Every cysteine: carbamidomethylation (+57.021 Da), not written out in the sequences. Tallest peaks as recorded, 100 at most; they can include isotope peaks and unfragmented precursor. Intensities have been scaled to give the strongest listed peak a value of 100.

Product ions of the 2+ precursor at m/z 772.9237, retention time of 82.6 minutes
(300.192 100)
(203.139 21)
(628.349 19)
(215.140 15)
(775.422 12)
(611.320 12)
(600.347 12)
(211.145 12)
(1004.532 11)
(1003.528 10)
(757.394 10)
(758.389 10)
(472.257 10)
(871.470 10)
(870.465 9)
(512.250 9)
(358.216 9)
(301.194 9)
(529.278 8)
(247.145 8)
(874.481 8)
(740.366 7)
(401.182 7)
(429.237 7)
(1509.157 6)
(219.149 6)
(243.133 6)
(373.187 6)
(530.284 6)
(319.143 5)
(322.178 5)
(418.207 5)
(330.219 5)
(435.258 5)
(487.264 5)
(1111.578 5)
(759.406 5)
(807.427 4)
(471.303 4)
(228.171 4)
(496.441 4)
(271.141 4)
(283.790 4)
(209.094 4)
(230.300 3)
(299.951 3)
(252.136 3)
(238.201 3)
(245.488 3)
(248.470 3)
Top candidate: EIPLFNGVFVEPAL (highly likely)
Modifications: none | Chemical formula: C75H113N15O20 | Explained intensity: 63% | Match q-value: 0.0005 | Species: Galleria mellonella | Neutral mass: 1543.833 Da
Peak assignments: 300.192 is y3; 203.139 is y2; 628.349 is internal PLFNGV; 215.140 is a2; 600.347 is b5; 211.145 is internal IP; 472.257 is internal PLFN; 871.470 is b8 M+1; 870.465 is b8; 358.216 is internal PLF; 301.194 is y3 M+1; 529.278 is internal PLFNG; 247.145 is internal VF; 429.237 is y4; 219.149 is internal VF-CO; 243.133 is b2; 530.284 is internal PLFNG M+1; 319.143 is internal FNG; 322.178 is b3-H2O; 418.207 is internal FNGV; 435.258 is b4-H2O; 271.141 is internal NGV

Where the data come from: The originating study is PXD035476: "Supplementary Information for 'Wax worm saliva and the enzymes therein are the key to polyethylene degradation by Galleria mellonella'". The sample was obtained from Galleria mellonella. Sample details: material: saliva; time: larva; medium: beeswax. Digestion enzyme: trypsin. Source instrument: Q Exactive HF.